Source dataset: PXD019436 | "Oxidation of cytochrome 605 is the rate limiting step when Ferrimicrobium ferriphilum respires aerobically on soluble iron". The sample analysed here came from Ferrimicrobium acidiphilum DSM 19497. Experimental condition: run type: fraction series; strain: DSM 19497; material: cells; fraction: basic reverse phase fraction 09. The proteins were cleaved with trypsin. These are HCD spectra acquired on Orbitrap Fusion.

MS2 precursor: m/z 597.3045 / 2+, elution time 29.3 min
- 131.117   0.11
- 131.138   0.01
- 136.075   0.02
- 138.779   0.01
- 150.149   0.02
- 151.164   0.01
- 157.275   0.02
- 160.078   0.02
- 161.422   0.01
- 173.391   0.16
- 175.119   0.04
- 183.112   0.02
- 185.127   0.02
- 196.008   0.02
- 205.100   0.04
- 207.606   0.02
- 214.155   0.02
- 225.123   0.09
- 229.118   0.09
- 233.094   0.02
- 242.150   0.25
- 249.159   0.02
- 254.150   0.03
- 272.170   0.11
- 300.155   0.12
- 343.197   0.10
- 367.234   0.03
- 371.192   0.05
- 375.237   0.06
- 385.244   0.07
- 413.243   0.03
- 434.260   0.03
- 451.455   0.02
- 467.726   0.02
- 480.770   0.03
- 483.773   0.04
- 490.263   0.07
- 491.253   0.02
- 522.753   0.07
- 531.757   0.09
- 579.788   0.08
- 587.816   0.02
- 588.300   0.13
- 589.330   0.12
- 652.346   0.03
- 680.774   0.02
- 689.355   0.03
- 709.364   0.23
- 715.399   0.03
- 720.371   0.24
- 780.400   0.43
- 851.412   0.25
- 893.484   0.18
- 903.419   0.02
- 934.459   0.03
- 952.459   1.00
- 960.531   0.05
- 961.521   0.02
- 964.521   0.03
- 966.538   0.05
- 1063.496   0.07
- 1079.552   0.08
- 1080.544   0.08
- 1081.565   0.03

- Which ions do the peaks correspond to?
  y1 = 175.119, y3 = 375.237, y4 = 490.263, y5 = 589.330, y6 = 720.371, y7 = 851.412, y8 = 952.459, b2 = 242.150, b3 = 343.197, y8-H2O^2+ = 467.726, y9-NH3 = 1063.496, y9-H2O^2+ = 531.757, b2-NH3 = 225.123, a2 = 214.155, parent-H2O^2+ = 588.300, int. TM-CO = 205.100, int. TM = 233.094

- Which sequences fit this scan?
  1. LQTMMVDSIR - high, 99%

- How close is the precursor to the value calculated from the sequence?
  Computed m/z 597.3045, giving 0.0 ppm error.

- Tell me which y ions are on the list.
  y1, y3, y4, y5, y6, y7 and y8.